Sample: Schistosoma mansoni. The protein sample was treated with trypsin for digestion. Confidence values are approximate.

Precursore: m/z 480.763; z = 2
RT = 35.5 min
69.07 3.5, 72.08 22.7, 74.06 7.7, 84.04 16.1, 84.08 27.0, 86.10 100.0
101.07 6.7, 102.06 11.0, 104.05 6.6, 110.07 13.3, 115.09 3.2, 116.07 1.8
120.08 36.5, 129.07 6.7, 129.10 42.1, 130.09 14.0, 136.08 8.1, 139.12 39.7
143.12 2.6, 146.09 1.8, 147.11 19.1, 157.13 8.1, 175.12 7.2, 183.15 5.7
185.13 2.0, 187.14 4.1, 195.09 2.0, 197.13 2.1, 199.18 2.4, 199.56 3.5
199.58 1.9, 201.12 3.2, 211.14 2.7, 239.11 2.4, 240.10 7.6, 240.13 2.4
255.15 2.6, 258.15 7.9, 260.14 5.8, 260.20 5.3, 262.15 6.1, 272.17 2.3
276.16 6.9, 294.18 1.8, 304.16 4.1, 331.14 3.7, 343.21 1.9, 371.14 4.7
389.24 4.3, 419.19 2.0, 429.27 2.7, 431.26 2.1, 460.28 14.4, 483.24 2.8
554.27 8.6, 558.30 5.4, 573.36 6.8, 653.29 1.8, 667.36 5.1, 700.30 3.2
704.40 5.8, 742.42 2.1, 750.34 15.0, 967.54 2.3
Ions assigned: 147.11 y_1, 276.16 y_2, 389.24 y_3, 460.28 y_4, 573.36 y_5, 704.40 y_6, 129.10 y_1-H2O, 130.09 y_1-NH3, 258.15 y_2-H2O, 239.11 b_2-H2O, 240.10 b_2-NH3, 371.14 b_3-NH3, 483.24 b_4-H2O, 554.27 b_5-H2O, 667.36 b_6-H2O, 101.07 a_1, 84.04 imm E-H2O, 84.08 imm K-NH3, 86.10 imm L/I, 102.06 imm E, 104.05 imm M
Top candidate: QQMLALEK - 99%
Molecular formula: C41H73N11O13S | Bonds covered: 6 of 7 | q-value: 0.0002 | Taxon: Schistosoma mansoni | Measured neutral mass: 959.511 Da